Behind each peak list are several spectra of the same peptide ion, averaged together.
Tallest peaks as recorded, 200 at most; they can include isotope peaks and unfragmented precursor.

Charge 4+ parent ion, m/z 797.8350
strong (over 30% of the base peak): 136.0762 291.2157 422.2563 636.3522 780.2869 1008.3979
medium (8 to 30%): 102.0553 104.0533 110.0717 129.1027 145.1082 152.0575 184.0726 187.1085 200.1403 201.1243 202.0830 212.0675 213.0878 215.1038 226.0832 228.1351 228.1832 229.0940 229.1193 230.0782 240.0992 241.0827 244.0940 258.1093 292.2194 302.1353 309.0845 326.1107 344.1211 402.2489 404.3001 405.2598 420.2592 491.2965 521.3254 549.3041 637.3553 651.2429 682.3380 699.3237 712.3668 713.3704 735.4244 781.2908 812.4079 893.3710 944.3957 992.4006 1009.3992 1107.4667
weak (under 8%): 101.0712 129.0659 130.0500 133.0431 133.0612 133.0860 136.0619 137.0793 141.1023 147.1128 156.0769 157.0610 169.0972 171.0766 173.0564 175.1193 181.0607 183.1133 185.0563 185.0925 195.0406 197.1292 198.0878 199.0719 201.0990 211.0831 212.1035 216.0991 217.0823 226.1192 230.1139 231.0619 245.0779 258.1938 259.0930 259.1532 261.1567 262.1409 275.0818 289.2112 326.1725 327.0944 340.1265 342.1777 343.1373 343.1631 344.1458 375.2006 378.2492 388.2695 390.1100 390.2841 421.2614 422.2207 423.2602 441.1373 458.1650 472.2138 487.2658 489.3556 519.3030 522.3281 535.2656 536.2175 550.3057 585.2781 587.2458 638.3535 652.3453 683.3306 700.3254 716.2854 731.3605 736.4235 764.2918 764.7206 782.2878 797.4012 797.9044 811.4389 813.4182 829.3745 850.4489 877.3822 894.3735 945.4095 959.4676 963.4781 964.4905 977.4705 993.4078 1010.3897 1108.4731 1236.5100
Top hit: [+144.1021]-M[+15.9949]DEDEIDVEQENNNDNC[+57.0215]NDVDVMK[+144.1021] (confidence 99%)
Modified residues: an iTRAQ 4-plex tag on the N-terminus, oxidation on M1, carbamidomethylation on C17 and an iTRAQ 4-plex tag on K24
Calculated monoisotopic mass: 3187.3107 Da
Stretches of unproven order: M1-E3, Q10-C17
Assigned peaks:
101.0712 imm Q
102.0553 imm E
104.0533 imm M
133.0431 imm C(cam)
145.1082 tag ion
291.2157 y1
292.2194 y1 13C
343.1373 int NNN
344.1211 int NND
344.1458 int DVE
390.1100 int DNC[+57.0215]
422.2563 y2
423.2602 y2 13C
458.1650 int NNND
472.2138 b3-CH4SO
521.3254 y3
522.3281 y3 13C
536.2175 b3
587.2458 b4-CH4SO
636.3522 y4
637.3553 y4 13C
638.3535 y4 13C2
651.2429 b4
716.2854 b5-CH4SO
735.4244 y5
736.4235 y5 13C
780.2869 b5
781.2908 b5 13C
782.2878 b5 13C2
829.3745 b6-CH4SO
850.4489 y6
893.3710 b6
894.3735 b6 13C
944.3957 b7-CH4SO
945.4095 b7-CH4SO 13C
964.4905 y7
1008.3979 b7
1009.3992 b7 13C
1010.3897 b7 13C2
1107.4667 b8
1108.4731 b8 13C
1236.5100 b9

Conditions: Sample organism: Plasmodium falciparum. Fragmentation mode: HCD.